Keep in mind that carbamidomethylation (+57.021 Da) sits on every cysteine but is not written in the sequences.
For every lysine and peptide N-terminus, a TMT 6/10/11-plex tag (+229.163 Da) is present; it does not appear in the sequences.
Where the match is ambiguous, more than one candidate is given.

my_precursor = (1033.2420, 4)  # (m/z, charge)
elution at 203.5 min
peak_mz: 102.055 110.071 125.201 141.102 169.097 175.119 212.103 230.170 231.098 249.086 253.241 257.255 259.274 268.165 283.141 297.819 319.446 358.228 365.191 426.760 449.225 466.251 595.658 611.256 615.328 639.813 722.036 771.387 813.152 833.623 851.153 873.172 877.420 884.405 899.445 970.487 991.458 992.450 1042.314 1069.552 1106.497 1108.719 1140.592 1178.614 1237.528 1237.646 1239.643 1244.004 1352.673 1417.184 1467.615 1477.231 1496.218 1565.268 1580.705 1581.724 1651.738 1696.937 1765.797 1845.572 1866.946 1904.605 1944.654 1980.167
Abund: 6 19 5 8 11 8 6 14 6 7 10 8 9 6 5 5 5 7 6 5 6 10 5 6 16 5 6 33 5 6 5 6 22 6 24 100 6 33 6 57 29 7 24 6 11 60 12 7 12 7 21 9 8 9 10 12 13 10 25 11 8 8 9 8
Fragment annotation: {"immonium E": 102.055, "immonium H": 110.071, "internal PA-28": 141.102, "internal PA": 169.097, "y1": 175.119, "internal NP": 212.103, "tag ion": 230.170, "internal TE": 231.098, "internal PAV": 268.165, "internal NPA": 283.141, "b1": 358.228, "internal NHI": 365.191, "y4-17": 449.225, "y4": 466.251, "b3": 615.328, "y7": 771.387, "b5": 877.420, "y8": 899.445, "y9": 970.487, "b6": 992.450, "y10": 1069.552, "b7": 1106.497, "y11": 1140.592, "b8": 1237.528, "y12": 1237.646, "b10": 1467.615, "b11": 1580.705, "b12": 1651.738, "b13": 1765.797}
Peptide: QQEFDDNMTEIANHIFGDTLTENPAVAQSAFGPHR - firm
PTMs: only the fixed ones | Elemental formula: C176[13C]4H270N49[15N]O60S | Precursor mass error: -1.2 ppm | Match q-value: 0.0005 | From protein: RIB43A-like with coiled-coils protein 2 (MGAL_10B031858, A0A8B6FBZ7) | Position in protein: 234-268 | Taxon: Mytilus galloprovincialis | Stretches of unproven order: Q2-E3, F4-D5, T9-E10, H14-N23, S29-F31, G32-H34

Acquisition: The sample material stems from Mytilus galloprovincialis. Experimental condition: run type: fraction series; material: gills; mixed conditions: control, solvent control (acetone) and TDCPP 10 µg/L at 7 and 28 days; extract: high pH reversed-phase peptide fraction; fraction: fraction 5. Proteolysis: trypsin. The experiment used LTQ Orbitrap Elite as its mass spectrometer.